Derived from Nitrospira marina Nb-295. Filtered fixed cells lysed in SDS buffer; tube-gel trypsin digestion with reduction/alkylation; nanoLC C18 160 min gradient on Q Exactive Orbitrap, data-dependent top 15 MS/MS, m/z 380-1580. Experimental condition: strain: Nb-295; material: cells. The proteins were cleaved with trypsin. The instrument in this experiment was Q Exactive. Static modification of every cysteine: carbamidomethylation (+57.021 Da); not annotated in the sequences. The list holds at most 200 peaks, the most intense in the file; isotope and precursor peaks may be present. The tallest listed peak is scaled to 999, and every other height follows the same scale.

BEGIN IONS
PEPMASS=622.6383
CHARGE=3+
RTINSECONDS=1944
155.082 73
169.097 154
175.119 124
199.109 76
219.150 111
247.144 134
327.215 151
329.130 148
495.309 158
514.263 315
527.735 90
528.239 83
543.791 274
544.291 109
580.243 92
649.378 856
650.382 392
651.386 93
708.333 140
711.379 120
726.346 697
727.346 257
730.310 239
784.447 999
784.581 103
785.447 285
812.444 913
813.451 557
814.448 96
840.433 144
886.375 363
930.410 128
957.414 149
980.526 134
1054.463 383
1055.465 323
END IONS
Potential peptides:
1. GIRPAPGYPACPDHTEK - high, 99%
Modifications: only the fixed ones
Mass error: +2.2 ppm
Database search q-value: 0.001
Explained peaks:
int PG	155.08
int PA	169.10
b3	327.22
int PAC	329.13
b5	495.31
y4	514.26
y9^2	527.74
y9^2 isotope	528.24
b7	649.38
b7 isotope	650.38
b7 2nd isotope	651.39
y6-H2O	708.33
y6	726.35
y6 isotope	727.35
a8	784.45
a8 isotope	785.45
b8	812.44
b8 isotope	813.45
b8 2nd isotope	814.45
y7	886.38
y8	957.41
b10	980.53
y9	1054.46
y9 isotope	1055.47